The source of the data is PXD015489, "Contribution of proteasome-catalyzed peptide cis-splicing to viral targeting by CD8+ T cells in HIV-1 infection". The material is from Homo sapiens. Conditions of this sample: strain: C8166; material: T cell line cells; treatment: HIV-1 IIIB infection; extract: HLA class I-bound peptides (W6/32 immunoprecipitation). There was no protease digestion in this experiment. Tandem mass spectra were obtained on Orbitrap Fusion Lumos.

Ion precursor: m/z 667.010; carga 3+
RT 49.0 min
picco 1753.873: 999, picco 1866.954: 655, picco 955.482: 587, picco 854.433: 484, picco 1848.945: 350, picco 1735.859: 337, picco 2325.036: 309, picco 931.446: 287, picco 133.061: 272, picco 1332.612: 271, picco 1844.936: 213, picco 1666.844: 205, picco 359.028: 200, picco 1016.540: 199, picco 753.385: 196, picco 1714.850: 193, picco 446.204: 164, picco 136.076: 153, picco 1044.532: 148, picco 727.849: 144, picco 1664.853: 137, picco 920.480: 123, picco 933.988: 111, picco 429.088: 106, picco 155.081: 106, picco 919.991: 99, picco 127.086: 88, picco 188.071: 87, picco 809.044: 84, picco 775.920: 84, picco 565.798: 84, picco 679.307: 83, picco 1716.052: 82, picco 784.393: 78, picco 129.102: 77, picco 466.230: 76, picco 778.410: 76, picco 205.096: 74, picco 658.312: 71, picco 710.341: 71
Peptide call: GPYQIKEDITTTRYSIGG - 0.99
PTMs: none
Molecular formula: C88H139N23O30
Monoisotopic mass: 1998.0058 Da
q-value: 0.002
Measured neutral mass: 1998.008 Da
Residues whose order the peaks leave open: G1-P2, Y3-Q4, I5-D8, T12-Y14
Identified fragments:
| m/z | ion |
|---|---|
| 127.086 | a2 |
| 133.061 | y2 |
| 136.076 | Imm-Y |
| 155.081 | b2 |
| 446.204 | b4 |
| 466.230 | b8++ |
| 753.385 | y7 |
| 854.433 | y8 |
| 931.446 | b8 |
| 933.988 | b16++ |
| 955.482 | y9 |
| 1016.540 | a9 |
| 1044.532 | b9 |
| 1664.853 | y15-NH3 |
| 1666.844 | b14 |
| 1735.859 | b15-H2O |
| 1753.873 | b15 |
| 1844.936 | y16 |
| 1848.945 | b16-H2O |
| 1866.954 | b16 |